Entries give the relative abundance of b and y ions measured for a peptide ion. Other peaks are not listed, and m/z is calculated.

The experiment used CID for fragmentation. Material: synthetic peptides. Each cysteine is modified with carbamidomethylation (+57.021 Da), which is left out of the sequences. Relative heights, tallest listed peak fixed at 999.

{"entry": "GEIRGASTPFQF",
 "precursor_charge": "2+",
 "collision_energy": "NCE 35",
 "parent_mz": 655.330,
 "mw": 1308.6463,
 "mz": [294.145, 435.227, 441.213, 456.257, 505.756, 508.762, 513.278, 538.266, 562.298, 572.791, 584.315, 626.820, 639.314, 671.347, 726.346, 772.395, 854.404, 869.448, 1010.505, 1016.516, 1144.575],
 "abundance": [60, 30, 10, 50, 10, 70, 20, 699, 20, 999, 160, 20, 100, 110, 50, 919, 40, 10, 10, 190, 20],
 "assignment": ["y(2)", "b(9)(2+)", "y(3)", "b(4)", "y(9)(2+)", "b(10)(2+)", "b(5)", "y(4)", "y(10)(2+)", "b(11)(2+)", "b(6)", "y(11)(2+)", "y(5)", "b(7)", "y(6)", "b(8)", "y(8)", "b(9)", "y(9)", "b(10)", "b(11)"]}

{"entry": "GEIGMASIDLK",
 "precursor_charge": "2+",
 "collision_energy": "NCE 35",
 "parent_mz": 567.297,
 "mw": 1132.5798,
 "mz": [187.071, 260.197, 300.155, 357.177, 375.224, 474.265, 488.308, 538.786, 559.254, 575.340, 646.286, 759.371, 777.417, 834.439, 874.398, 947.523, 987.482],
 "abundance": [80, 100, 180, 170, 190, 999, 460, 50, 390, 310, 729, 100, 300, 999, 120, 230, 80],
 "assignment": ["b(2)", "y(2)", "b(3)", "b(4)", "y(3)", "y(9)(2+)", "y(4)", "y(10)(2+)", "b(6)", "y(5)", "b(7)", "b(8)", "y(7)", "y(8)", "b(9)", "y(9)", "b(10)"]}

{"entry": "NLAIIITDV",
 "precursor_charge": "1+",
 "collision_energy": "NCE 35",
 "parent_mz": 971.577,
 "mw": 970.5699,
 "mz": [299.171, 334.161, 412.255, 447.245, 525.340, 560.329, 638.424, 673.413, 739.471, 744.450, 854.498],
 "abundance": [100, 20, 270, 10, 609, 130, 649, 40, 400, 30, 999],
 "assignment": ["b(3)", "y(3)", "b(4)", "y(4)", "b(5)", "y(5)", "b(6)", "y(6)", "b(7)", "y(7)", "b(8)"]}

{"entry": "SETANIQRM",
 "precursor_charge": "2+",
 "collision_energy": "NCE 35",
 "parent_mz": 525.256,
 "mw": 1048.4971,
 "mz": [217.082, 306.159, 318.130, 389.167, 417.219, 434.218, 450.730, 481.740, 503.210, 547.302, 616.294, 661.345, 732.382, 744.352, 833.430, 900.453],
 "abundance": [333, 703, 148, 74, 407, 999, 851, 111, 296, 222, 296, 407, 222, 185, 629, 185],
 "assignment": ["b(2)", "y(2)", "b(3)", "b(4)", "y(7)(2+)", "y(3)", "b(8)(2+)", "y(8)(2+)", "b(5)", "y(4)", "b(6)", "y(5)", "y(6)", "b(7)", "y(7)", "b(8)"]}

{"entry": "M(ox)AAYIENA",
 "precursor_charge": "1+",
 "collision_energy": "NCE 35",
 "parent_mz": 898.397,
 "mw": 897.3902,
 "mz": [290.117, 333.140, 446.225, 453.180, 566.264, 609.288, 680.325, 695.307, 809.350],
 "abundance": [120, 60, 100, 480, 939, 350, 200, 999, 739],
 "assignment": ["b(3)", "y(3)", "y(4)", "b(4)", "b(5)", "y(5)", "y(6)", "b(6)", "b(7)"]}

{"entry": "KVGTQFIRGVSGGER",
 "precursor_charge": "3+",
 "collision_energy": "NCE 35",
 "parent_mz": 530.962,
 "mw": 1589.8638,
 "mz": [175.119, 228.171, 409.217, 465.780, 494.290, 505.237, 539.294, 603.323, 653.847, 661.367, 682.357, 708.883, 731.892],
 "abundance": [20, 10, 10, 20, 20, 30, 20, 40, 40, 20, 579, 60, 999],
 "assignment": ["y(1)", "b(2)", "y(8)(2+)", "b(8)(2+)", "b(9)(2+)", "y(5)", "y(10)(2+)", "y(11)(2+)", "y(12)(2+)", "b(6)", "y(13)(2+)", "b(14)(2+)", "y(14)(2+)"]}